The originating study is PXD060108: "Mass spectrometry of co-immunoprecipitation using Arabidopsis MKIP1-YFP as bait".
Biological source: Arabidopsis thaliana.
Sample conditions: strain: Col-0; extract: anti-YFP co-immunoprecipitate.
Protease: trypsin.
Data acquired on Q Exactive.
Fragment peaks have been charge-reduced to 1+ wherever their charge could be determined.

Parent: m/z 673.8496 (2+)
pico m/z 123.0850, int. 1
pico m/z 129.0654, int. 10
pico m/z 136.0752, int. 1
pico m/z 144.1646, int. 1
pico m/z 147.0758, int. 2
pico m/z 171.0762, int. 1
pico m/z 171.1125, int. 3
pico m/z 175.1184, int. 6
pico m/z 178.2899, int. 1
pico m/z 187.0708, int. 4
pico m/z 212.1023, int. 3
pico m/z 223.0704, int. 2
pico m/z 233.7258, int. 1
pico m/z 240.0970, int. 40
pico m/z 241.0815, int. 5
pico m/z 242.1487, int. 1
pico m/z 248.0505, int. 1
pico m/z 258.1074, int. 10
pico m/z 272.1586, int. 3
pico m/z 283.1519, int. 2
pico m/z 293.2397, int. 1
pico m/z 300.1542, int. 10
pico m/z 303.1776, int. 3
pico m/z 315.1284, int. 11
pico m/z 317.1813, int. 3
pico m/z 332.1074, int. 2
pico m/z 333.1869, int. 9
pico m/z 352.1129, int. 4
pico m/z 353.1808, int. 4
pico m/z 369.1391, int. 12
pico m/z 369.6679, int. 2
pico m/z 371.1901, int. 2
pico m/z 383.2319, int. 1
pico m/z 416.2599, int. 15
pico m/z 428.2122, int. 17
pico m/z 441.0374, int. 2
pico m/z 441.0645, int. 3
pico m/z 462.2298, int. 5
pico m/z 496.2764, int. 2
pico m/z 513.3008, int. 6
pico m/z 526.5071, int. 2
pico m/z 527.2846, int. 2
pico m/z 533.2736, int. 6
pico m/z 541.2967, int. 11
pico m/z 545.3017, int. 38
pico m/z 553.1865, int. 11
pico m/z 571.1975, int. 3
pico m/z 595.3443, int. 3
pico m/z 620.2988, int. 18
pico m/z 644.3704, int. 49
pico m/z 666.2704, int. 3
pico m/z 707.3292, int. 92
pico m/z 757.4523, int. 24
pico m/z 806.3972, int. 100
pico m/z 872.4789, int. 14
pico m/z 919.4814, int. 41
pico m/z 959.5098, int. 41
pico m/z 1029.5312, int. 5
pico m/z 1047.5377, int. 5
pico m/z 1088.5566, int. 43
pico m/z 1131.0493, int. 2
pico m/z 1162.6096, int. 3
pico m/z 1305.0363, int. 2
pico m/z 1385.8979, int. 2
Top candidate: LGEQLVSSAEGTR
Confidence in the match: 99%
PTMs: none
Calculated monoisotopic mass: 1345.6838 Da
Backbone bonds with an ion: 9 of 12
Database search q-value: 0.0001
Measured neutral mass: 1345.685 Da
Fragment matches: 171.1125 is b(2); 175.1184 is y(1); 187.0708 is internal-GE; 240.0970 is internal-EQ-H2O; 242.1487 is internal-QL; 258.1074 is internal-EQ; 272.1586 is a(3); 300.1542 is b(3); 315.1284 is internal-GEQ; 333.1869 is y(3); 353.1808 is internal-EQL-H2O; 371.1901 is internal-EQL; 428.2122 is b(4); 462.2298 is y(4); 513.3008 is a(5); 541.2967 is b(5); 620.2988 is y(6); 707.3292 is y(7); 806.3972 is y(8); 919.4814 is y(9); 1029.5312 is y(10)-H2O; 1047.5377 is y(10)